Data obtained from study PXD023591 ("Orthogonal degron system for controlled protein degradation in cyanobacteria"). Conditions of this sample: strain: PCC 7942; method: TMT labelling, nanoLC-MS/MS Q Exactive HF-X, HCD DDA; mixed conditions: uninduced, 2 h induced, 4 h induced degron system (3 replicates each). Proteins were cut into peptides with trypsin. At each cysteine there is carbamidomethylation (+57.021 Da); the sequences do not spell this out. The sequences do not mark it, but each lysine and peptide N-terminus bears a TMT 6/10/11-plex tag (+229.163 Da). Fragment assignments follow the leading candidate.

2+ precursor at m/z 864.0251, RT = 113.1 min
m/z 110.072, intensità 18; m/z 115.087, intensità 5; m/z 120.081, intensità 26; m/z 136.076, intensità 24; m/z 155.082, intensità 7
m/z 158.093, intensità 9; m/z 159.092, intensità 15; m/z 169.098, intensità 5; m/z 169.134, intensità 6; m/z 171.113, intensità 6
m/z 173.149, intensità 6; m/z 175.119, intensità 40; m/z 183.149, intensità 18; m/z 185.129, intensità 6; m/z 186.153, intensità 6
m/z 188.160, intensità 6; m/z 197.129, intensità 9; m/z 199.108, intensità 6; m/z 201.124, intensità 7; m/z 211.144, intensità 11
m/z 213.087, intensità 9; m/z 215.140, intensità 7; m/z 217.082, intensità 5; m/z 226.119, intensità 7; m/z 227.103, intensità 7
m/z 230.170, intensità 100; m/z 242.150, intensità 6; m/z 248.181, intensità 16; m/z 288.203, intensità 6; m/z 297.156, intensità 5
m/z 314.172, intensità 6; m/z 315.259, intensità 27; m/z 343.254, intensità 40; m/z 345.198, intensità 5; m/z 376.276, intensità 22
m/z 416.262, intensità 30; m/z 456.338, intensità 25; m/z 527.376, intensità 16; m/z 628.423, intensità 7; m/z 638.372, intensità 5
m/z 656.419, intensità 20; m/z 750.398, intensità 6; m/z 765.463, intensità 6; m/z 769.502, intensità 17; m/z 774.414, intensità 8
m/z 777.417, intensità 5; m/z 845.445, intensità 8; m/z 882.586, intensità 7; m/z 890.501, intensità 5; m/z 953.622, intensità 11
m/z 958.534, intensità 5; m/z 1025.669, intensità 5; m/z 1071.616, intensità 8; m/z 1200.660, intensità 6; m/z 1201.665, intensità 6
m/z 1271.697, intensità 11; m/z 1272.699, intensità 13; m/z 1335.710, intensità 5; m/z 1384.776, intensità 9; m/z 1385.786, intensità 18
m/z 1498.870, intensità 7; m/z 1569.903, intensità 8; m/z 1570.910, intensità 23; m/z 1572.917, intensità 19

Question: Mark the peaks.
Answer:
m/z 175.119: y1 +R
m/z 288.203: y2 +I
m/z 416.262: y3 +Q
m/z 774.414: y7
m/z 845.445: y8 +A
m/z 958.534: y9 +L
m/z 1071.616: y10 +L
m/z 1200.660: y11 +E
m/z 1271.697: y12 +A
m/z 1384.776: y13 +L
m/z 343.254: b1 +L
m/z 456.338: b2 +L
m/z 527.376: b3 +A
m/z 656.419: b4 +E
m/z 769.502: b5 +L
m/z 882.586: b6 +L
m/z 953.622: b7 +A
m/z 158.093: y1-NH3
m/z 315.259: a1
m/z 628.423: a4
m/z 314.172: internal-LAE
m/z 230.170: whole tag
m/z 1201.665: y11 isotope
m/z 1272.699: y12 isotope

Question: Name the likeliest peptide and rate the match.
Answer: LLAELLAAATDQIR (prob. 0.90)

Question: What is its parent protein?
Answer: Alanine--tRNA ligase (alaS, Q31PW3), residues 369 to 382 (shared; other genes: 1).

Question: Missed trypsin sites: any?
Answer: No site was missed.

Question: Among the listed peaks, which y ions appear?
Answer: y1, y2, y3, y7, y8, y9, y10, y11, y12 and y13.